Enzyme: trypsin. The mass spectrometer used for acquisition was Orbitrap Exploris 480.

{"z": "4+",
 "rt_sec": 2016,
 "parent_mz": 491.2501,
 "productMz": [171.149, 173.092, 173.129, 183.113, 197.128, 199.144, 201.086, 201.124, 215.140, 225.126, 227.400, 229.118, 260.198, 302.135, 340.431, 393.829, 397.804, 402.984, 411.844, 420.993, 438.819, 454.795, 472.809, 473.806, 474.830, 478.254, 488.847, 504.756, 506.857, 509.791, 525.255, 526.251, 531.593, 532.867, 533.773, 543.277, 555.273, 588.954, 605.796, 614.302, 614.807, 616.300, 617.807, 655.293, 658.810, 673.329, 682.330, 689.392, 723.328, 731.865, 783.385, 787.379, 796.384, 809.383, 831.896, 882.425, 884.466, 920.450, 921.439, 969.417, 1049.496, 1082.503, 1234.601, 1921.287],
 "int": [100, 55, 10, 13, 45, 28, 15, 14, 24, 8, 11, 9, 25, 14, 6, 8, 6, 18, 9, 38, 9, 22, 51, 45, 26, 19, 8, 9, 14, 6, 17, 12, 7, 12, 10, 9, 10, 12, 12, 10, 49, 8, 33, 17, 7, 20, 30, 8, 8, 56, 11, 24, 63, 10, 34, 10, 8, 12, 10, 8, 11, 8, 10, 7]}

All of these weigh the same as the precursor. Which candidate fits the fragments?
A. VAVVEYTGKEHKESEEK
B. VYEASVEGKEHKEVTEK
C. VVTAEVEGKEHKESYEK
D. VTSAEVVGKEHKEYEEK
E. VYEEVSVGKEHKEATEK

Answer: C, VVTAEVEGKEHKESYEK. b and y ions with a match: 0 for A, 0 for B, 14 for C, 1 for D and 0 for E.

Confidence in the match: 99%
Marked peaks: a2 171.149 | y13 2+ 796.384 | y12 2+ 731.865 | y14 2+ 831.896 | y10 2+ 617.807 | y11 2+ 682.330 | b2 199.144 | y13-H2O 2+ 787.379 | y11-H2O 2+ 673.329 | y5 655.293 | y8 2+ 525.255 | internal TAE 302.135 | y7 920.450 | y4 526.251 | y6 783.385 | y8 1049.496 | y10 1234.601 | y15 2+ 882.425